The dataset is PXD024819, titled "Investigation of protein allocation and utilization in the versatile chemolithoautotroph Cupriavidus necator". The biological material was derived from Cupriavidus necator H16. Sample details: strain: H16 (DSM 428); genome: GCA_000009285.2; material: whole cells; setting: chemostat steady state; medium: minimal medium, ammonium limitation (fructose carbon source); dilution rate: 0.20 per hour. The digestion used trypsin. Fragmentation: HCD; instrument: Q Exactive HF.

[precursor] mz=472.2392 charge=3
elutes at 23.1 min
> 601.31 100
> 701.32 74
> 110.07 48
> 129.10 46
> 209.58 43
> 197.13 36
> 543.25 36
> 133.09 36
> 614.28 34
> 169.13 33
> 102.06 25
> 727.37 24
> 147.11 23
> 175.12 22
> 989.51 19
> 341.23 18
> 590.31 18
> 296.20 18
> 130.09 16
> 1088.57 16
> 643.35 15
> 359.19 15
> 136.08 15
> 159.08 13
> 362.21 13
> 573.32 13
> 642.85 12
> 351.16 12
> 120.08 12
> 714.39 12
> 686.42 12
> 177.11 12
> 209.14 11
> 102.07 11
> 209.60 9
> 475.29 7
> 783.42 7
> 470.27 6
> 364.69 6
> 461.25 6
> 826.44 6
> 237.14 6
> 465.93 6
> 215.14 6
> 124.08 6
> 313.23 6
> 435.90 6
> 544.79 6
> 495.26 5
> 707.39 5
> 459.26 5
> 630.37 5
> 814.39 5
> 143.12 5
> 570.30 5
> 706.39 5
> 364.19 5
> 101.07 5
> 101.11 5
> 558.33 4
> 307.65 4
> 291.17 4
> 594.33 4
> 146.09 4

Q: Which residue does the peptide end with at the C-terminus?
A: R, arginine.

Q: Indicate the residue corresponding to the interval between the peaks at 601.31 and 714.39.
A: Difference 113.08, in line with leucine or isoleucine (L/I) (residue mass 113.08).

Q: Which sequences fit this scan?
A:
  RAMLEISAAC(+57.02)HR | 99%

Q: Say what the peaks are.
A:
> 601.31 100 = b5
> 701.32 74 = y6
> 110.07 48 = immonium H
> 129.10 46 = n/a
> 209.58 43 = n/a
> 197.13 36 = n/a
> 543.25 36 = y4
> 133.09 36 = n/a
> 614.28 34 = y5
> 169.13 33 = n/a
> 102.06 25 = immonium E
> 727.37 24 = n/a
> 147.11 23 = n/a
> 175.12 22 = y1
> 989.51 19 = n/a
> 341.23 18 = n/a
> 590.31 18 = n/a
> 296.20 18 = n/a
> 130.09 16 = n/a
> 1088.57 16 = n/a
> 643.35 15 = n/a
> 359.19 15 = b3
> 136.08 15 = n/a
> 159.08 13 = n/a
> 362.21 13 = n/a
> 573.32 13 = a5
> 642.85 12 = n/a
> 351.16 12 = y6^2
> 120.08 12 = n/a
> 714.39 12 = b6
> 686.42 12 = n/a
> 177.11 12 = n/a
> 209.14 11 = n/a
> 102.07 11 = n/a
> 209.60 9 = n/a
> 475.29 7 = n/a
> 783.42 7 = b7-H2O
> 470.27 6 = n/a
> 364.69 6 = n/a
> 461.25 6 = n/a
> 826.44 6 = n/a
> 237.14 6 = n/a
> 465.93 6 = n/a
> 215.14 6 = n/a
> 124.08 6 = n/a
> 313.23 6 = n/a
> 435.90 6 = n/a
> 544.79 6 = n/a
> 495.26 5 = n/a
> 707.39 5 = n/a
> 459.26 5 = n/a
> 630.37 5 = n/a
> 814.39 5 = y7
> 143.12 5 = n/a
> 570.30 5 = n/a
> 706.39 5 = n/a
> 364.19 5 = n/a
> 101.07 5 = n/a
> 101.11 5 = n/a
> 558.33 4 = n/a
> 307.65 4 = y5^2
> 291.17 4 = n/a
> 594.33 4 = n/a
> 146.09 4 = n/a
Apparently also in the isolation window: KPVVYVHDLASGK (3+), giving 147.11 y1, 291.17 y3, 362.21 y4, 475.29 y5, 590.31 y6, 727.37 y7, 826.44 y8, 989.51 y9, 1088.57 y10